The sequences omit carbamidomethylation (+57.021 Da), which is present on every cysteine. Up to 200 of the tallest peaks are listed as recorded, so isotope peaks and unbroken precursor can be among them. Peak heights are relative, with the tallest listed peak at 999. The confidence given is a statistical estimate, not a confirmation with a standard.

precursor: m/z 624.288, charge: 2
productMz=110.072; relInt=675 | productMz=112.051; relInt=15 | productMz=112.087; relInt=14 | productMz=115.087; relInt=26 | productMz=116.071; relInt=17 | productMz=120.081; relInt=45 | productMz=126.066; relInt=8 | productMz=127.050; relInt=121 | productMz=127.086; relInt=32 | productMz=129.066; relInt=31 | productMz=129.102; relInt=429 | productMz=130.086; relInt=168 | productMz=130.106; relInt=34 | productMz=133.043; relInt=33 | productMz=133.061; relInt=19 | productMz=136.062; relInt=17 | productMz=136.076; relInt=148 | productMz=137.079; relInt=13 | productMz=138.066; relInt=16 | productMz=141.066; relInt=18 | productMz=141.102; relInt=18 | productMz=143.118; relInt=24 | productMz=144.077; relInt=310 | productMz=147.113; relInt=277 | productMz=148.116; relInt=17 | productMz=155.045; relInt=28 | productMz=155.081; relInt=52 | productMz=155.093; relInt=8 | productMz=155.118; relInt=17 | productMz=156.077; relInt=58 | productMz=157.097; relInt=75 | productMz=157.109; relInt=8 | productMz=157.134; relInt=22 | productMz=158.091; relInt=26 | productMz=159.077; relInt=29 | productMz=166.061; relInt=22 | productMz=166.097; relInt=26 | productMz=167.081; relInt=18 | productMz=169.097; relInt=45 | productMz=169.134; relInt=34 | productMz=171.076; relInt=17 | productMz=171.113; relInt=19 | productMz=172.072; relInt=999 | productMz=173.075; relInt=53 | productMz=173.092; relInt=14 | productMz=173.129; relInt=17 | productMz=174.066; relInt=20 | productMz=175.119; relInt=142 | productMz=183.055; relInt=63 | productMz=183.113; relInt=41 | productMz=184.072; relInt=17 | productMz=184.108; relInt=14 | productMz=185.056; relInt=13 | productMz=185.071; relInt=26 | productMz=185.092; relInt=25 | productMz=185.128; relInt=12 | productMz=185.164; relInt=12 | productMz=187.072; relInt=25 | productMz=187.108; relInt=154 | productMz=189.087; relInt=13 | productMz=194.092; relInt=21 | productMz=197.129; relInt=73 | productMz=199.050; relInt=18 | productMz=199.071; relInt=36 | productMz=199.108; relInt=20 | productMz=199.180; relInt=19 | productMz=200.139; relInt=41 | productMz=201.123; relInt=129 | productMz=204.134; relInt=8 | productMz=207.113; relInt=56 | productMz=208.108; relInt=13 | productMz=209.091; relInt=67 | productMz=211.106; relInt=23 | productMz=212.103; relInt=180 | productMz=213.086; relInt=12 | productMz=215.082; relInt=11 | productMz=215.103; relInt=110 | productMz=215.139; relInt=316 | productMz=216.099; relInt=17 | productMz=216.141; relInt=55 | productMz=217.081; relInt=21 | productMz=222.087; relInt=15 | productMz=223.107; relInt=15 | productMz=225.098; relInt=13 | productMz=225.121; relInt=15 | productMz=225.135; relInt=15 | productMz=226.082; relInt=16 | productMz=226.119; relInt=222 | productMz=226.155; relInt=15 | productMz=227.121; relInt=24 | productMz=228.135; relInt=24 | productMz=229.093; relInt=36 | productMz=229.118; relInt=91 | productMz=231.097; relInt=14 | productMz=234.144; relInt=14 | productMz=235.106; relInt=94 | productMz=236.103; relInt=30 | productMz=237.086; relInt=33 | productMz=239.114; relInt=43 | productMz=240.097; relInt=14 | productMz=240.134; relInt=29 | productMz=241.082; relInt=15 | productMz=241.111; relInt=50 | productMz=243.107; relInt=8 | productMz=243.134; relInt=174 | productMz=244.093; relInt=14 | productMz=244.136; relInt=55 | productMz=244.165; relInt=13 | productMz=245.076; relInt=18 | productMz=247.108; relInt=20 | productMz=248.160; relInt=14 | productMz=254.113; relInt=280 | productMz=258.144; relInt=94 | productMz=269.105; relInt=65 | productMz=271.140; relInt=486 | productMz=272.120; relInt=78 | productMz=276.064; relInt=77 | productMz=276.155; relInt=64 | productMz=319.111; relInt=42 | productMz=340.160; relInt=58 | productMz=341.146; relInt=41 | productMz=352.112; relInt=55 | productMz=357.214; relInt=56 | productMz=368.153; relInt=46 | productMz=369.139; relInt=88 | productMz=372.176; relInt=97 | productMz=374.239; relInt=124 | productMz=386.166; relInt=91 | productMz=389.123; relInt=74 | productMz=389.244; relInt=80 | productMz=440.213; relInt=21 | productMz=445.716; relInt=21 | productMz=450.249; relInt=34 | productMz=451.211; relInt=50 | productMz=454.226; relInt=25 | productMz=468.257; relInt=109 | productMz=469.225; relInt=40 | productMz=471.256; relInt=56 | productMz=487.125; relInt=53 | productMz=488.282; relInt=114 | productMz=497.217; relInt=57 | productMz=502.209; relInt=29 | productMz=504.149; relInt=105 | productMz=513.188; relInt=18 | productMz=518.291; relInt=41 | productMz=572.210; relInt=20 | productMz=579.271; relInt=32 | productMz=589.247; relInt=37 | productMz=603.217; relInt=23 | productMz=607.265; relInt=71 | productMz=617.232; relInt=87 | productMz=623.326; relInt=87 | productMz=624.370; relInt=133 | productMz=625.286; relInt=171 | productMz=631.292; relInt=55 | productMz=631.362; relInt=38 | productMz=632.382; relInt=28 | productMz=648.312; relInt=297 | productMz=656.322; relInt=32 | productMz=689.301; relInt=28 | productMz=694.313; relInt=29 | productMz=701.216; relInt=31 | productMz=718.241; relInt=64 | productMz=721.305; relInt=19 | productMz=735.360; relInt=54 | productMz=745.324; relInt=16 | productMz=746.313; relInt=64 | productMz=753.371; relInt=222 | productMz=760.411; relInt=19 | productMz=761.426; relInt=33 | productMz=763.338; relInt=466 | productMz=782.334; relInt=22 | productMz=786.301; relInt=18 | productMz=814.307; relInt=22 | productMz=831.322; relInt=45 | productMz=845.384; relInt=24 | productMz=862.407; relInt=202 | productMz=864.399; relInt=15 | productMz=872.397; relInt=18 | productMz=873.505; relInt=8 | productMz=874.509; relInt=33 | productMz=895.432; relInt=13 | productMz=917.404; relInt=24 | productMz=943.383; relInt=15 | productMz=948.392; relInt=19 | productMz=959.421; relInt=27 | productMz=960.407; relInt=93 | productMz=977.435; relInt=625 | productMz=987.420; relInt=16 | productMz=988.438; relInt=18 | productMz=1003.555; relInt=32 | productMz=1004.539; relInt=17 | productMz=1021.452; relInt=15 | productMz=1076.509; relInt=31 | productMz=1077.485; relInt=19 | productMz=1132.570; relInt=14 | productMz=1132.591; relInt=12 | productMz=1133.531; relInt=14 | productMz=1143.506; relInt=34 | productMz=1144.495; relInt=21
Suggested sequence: NGVDVDCNNLK
Reliability: 0.99
Monoisotopic mass: 1246.5612 Da
Intensity explained: 47%
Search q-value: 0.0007
Precursor neutral mass: 1246.561 Da
Fragment assignments:
m/z 147.113: y1
m/z 374.239: y3
m/z 488.282: y4
m/z 648.312: y5
m/z 763.338: y6
m/z 862.407: y7
m/z 977.435: y8
m/z 1076.509: y9
m/z 1133.531: y10
m/z 172.072: b2
m/z 271.140: b3
m/z 386.166: b4
m/z 129.102: y1-H2O
m/z 130.086: y1-NH3
m/z 357.214: y3-NH3
m/z 471.256: y4-NH3
m/z 631.292: y5-NH3
m/z 745.324: y6-H2O
m/z 746.313: y6-NH3
m/z 845.384: y7-NH3
m/z 959.421: y8-H2O
m/z 960.407: y8-NH3
m/z 155.045: b2-NH3
m/z 254.113: b3-NH3
m/z 368.153: b4-H2O
m/z 369.139: b4-NH3
m/z 144.077: a2
m/z 157.097: internal-GV
m/z 187.108: internal-VD-CO
m/z 200.139: internal-NL-CO
m/z 215.103: internal-VD
m/z 228.135: internal-NL
m/z 229.093: internal-NN
m/z 276.064: internal-DC
m/z 389.123: internal-CNN
m/z 502.209: internal-CNNL
m/z 504.149: internal-DCNN
m/z 133.043: imm(C(cam))
m/z 130.106: y1-H2O 13C
m/z 148.116: y1 13C
m/z 173.075: b2 13C

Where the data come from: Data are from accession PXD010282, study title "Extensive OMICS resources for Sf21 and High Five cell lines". The study covers Spodoptera frugiperda and Trichoplusia ni. Sample conditions: strain: Sf21; material: cells; extract: tryptic peptides, high pH reversed-phase prefractionated; method: MaxQuant Andromeda peak list, HCD FTMS. The digestion used trypsin. Fragment peaks have been charge-reduced to 1+ wherever their charge could be determined.